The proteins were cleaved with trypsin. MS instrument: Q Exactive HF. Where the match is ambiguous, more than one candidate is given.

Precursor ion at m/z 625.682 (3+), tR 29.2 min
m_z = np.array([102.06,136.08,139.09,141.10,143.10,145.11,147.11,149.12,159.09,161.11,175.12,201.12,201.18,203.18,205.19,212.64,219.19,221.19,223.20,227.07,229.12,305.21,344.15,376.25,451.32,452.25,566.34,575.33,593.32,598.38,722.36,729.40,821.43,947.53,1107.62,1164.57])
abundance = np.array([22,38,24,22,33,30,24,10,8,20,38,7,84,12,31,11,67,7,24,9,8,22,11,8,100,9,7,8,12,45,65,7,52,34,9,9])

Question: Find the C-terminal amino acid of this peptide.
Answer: Residue: lysine (K).

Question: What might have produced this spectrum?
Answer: (itraq8)-SSNEVVEDLFK(itraq8)
Estimated probability: 99%

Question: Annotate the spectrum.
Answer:
imm(E)	102.06
cleaved tag	305.21
internal VED	344.15
y1	451.32
b3	593.32
y2	598.38
b4	722.36
b5	821.43
b8	1164.57

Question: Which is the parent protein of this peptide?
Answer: NSFL1 cofactor p47 (A0A3Q1GJU4), residues 115 to 125; number of other genes with the same peptide: 1.

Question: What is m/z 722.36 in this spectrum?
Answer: The ion at m/z 722.36 is b4, corresponding to the first 4 residues (SSNE), charge 1+.